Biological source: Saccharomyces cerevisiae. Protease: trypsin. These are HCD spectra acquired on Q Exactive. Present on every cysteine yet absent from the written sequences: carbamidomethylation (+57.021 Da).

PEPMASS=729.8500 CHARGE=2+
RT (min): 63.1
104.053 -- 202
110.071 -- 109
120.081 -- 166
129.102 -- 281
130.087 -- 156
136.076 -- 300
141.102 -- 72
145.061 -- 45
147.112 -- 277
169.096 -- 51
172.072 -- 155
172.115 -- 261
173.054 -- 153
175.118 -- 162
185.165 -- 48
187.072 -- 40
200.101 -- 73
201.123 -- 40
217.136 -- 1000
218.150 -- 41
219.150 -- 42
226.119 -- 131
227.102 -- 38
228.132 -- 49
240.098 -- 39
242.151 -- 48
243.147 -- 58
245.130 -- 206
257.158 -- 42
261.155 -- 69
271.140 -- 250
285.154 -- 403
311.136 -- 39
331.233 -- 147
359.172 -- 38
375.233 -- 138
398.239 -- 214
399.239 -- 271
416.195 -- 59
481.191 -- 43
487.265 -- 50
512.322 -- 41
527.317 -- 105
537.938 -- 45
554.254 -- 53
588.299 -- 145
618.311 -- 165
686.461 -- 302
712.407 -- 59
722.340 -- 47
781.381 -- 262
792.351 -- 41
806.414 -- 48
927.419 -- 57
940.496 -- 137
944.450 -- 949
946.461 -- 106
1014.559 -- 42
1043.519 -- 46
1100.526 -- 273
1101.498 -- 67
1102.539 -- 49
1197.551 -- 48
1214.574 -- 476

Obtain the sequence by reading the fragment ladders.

The uncharged mass of the precursor at m/z 729.8500 (2+) is 1457.685 Da.

y series, read from the C-terminus, beginning at water plus a proton (19.018):
y1 175.118: +156.100 = R
y3 375.233: +200.115 = tentatively L/I + S, or T + V, order unknown
y5 618.311: +243.078 = tentatively D + Q, or E + N, order unknown
y6 781.381: +163.070 = Y
y7 944.450: +163.069 = Y
y8 1043.519: +99.069 = V
y9 1100.526: +57.007 = G
y10 1214.574: +114.048 = N
Beyond the last y ion, up to the whole peptide (MH+): 244.12 = tentatively F + P, or L/I + M, order unknown

The b ladder begins at 1.007 (a proton) and is read from the N-terminus:
b2 245.130: +244.123 = tentatively F + P, or L/I + M, order unknown
b3 359.172: +114.042 = N
b4 416.195: +57.023 = G
b ion 1197.551: +781.356 = an open gap
End of the b ladder to MH+ - H2O: 243.13 = tentatively D + K, or R + S, order unknown

Given the precursor mass, the b ion at 1197.551 and the y ion at 375.233 break bonds that are 113.08 apart: L/I
Given the precursor mass, the b ion at 1197.551 and the y ion at 175.118 break bonds that are 87.03 apart: S

Partial sequence: <244.123>NGVYY<243.078>LSR. L = Leu or Ile.

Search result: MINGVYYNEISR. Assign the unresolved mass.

- MI: calculated 244.125, observed 244.123
- NE: calculated 243.086, observed 243.078
The whole peptide comes to 1457.697 Da, against 1457.685 measured.

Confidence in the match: very likely
Fragment matches: 104.053: imm. M, 136.076: imm. Y, 172.072: internal NG, 175.118: y(1), 201.123: internal IS, 217.136: a(2), 228.132: internal IN, 245.130: b(2), 271.140: internal NGV, 285.154: internal ING, 359.172: b(3), 375.233: y(3), 416.195: b(4), 618.311: y(5), 781.381: y(6), 927.419: y(7)-NH3, 944.450: y(7), 1043.519: y(8), 1100.526: y(9), 1197.551: b(10), 1214.574: y(10)